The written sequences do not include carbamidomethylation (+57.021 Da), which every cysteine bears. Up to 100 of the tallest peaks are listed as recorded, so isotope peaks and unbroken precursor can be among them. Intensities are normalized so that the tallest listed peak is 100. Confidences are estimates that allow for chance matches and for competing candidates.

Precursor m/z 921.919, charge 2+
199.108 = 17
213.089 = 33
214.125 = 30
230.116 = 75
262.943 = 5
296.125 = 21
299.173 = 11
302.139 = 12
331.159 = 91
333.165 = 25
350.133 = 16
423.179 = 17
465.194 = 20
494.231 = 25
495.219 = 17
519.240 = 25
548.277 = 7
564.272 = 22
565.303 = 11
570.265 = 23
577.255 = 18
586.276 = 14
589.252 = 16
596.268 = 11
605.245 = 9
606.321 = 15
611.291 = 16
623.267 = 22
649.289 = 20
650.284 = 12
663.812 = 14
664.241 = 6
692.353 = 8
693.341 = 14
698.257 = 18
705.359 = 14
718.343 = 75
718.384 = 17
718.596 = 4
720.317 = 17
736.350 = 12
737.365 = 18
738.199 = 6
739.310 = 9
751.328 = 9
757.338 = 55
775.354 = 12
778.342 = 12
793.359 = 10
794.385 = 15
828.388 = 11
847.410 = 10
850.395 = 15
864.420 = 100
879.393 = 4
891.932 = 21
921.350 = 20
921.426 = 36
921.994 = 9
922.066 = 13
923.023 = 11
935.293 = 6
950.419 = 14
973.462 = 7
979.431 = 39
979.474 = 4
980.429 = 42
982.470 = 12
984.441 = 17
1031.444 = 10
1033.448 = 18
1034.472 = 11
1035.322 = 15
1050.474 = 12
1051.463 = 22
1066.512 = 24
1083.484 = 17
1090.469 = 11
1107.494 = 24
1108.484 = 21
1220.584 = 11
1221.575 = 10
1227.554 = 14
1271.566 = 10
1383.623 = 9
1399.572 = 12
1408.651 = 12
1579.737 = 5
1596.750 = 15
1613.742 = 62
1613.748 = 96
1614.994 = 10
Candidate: TSAYAELQGEGYEITPN, probability 0.99
Formula: C80H119N19O31
Monoisotopic mass: 1841.8319 Da
Intensity explained: 39%
Bonds covered: 8 of 16
Protein: Stalk-specific protein X (stpX, A0A0H3C927)
Protein positions: 260-276
Termini: one end was not made by the enzyme
Peak labels: y2 = 230.116, y3 = 331.159, y7 = 793.359, y9 = 979.431, y11 = 1220.584, b5 = 494.231, b6 = 623.267, b7 = 736.350, b8 = 864.420, b10 = 1050.474, b11 = 1107.494, b15 = 1613.742, y2-17 = 213.089, y7-18 = 775.354, b6-18 = 605.245, b7-18 = 718.343, b10-17 = 1033.448, b11-17 = 1090.469, internal LQG = 299.173, internal EGY = 350.133, y9 isotope = 980.429

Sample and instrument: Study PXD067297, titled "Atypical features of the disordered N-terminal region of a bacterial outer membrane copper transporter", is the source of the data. Sample species: Caulobacter vibrioides NA1000. Conditions of this sample: strain: NA1000; medium: PYE. Digestion: trypsin. Instrument for these spectra: timsTOF Pro.